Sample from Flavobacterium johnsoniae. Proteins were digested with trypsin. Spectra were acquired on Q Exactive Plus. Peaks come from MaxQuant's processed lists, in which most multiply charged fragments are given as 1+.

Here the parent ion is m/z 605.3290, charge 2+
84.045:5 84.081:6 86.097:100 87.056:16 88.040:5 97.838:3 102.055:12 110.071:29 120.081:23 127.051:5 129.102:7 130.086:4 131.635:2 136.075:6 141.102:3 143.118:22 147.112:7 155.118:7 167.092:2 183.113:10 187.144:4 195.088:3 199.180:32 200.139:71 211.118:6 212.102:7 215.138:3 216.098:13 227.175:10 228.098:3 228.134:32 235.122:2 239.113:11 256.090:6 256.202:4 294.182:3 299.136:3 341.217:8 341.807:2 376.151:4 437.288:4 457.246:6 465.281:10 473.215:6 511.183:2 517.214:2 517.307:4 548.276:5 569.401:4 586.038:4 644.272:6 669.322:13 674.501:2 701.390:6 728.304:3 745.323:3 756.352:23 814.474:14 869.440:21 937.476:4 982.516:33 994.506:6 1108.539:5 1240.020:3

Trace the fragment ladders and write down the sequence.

In neutral form, the 2+ precursor at m/z 605.3290 has a mass of 1208.643 Da.

y ladder, read from the C-terminal end, beginning with water plus a proton (19.018):
y1 147.112: +128.094 = K
y2 294.182: +147.070 = F
y3 457.246: +163.064 = Y
y5 669.322: +212.076 = maybe D + P; order not shown
y6 756.352: +87.030 = S
y7 869.440: +113.088 = L/I
y8 982.516: +113.076 = L/I
Last y ion to MH+: 227.13 = maybe A + R, or L/I + N, or Q + V; order not shown

b fragments, read from the N-terminus, starting with one proton (1.007):
b2 228.134: +227.127 = maybe A + R, or L/I + N, or Q + V; order not shown
b3 341.217: +113.083 = L/I

What the steps support is {227.127}LLS{212.076}YFK; they leave the rest open. L is written for L/I.

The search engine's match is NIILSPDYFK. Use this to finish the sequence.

NI accounts for the 227.127 gap (calc. 227.127).
PD accounts for the 212.076 gap (calc. 212.080).
The peptide's calculated mass is 1208.644 Da.

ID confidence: confident
Fragment matches:
K-NH3 immonium	84.081
L/I immonium	86.097
a1	87.056
D immonium	88.040
F immonium	120.081
y1-H2O	129.102
y1-NH3	130.086
Y immonium	136.075
y1	147.112
int(II-CO)	199.180
a2	200.139
int(II)	227.175
b2	228.134
y2	294.182
b3	341.217
int(PDY)	376.151
y3	457.246
y5	669.322
y6	756.352
y7	869.440
y8	982.516